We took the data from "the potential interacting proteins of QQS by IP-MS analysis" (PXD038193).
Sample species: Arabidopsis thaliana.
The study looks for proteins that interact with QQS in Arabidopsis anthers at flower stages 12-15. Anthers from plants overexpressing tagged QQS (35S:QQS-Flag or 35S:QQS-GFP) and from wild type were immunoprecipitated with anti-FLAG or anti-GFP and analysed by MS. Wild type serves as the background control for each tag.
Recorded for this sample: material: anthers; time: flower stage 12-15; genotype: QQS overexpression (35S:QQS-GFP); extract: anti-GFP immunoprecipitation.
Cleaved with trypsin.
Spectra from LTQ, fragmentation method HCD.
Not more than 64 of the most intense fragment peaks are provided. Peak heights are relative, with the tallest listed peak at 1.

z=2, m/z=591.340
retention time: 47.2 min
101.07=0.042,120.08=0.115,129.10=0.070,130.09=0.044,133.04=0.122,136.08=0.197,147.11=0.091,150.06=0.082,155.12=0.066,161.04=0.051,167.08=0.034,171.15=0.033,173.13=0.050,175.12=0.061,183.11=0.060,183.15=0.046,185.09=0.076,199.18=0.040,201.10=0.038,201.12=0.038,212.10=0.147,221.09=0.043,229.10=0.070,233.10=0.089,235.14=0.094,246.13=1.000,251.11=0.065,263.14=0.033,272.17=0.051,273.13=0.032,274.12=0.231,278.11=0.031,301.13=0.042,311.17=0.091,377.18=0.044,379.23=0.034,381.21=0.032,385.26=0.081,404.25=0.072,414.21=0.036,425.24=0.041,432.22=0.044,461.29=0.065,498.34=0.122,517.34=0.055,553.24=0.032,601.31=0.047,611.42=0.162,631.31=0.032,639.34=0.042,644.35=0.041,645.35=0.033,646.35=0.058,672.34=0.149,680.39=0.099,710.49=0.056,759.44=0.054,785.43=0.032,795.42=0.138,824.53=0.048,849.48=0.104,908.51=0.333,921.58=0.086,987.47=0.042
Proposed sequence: EMPNVLILPR (confident)
Mods: none
Formula: C53H92N14O14S
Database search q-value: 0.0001
Measured neutral mass: 1180.665 Da
Interpreted peaks: y1 = 175.12, y2 = 272.17, y3 = 385.26, y4 = 498.34, y5 = 611.42, y6 = 710.49, y7 = 824.53, y8 = 921.58, y8^2 = 461.29, b5-18 = 553.24, a2 = 233.10
Probably mixed in: C[Carbamidomethyl]ILDYLGTVK (2+, m/z 591.31): y1 = 147.11, b2 = 274.12, y4 = 404.25, y5 = 517.34, y6 = 680.39, y7 = 795.42, y8 = 908.51